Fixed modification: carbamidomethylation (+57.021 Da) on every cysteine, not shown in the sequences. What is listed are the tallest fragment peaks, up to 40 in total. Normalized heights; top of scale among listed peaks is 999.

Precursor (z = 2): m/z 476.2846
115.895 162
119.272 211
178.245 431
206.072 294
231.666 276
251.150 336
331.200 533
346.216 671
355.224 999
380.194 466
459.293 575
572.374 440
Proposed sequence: IEHIKPSK
Estimated confidence: 99%
Close rivals: none close
Modifications: none | Chemical formula: C43H74N12O12 | Calculated monoisotopic mass: 950.5549 Da | Error: -0.3 ppm | Explained intensity: 75% | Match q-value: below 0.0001 | Protein: Large ribosomal subunit protein eL21 (rpl-21, P34334) | Position in protein: 93-100 | Measured neutral mass: 950.555 Da
Fragment matches: 331.200 = y3, 459.293 = y4, 572.374 = y5, 355.224 = y6 2+, 380.194 = b3, 346.216 = y6-H2O 2+, 251.150 = internal-HI

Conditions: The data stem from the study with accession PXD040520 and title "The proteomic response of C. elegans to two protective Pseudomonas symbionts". The analysed material came from Caenorhabditis elegans. About 1,500 worms per replicate were lysed with SDS/guanidinium buffer, sonicated with glass beads, reduced, alkylated and digested by SP3. Label-free DDA HCD nanoLC-MS/MS used a 2 h gradient on a 50 cm C18 column with an Orbitrap Fusion Lumos. Sample conditions: material: whole body; genotype: wild type; treatment: Escherichia coli OP50 (control); time: 12 h post L4 (young adult); medium: peptone-free medium plates. Digestion was done with trypsin. Fragmentation: HCD; instrument: Orbitrap Fusion Lumos.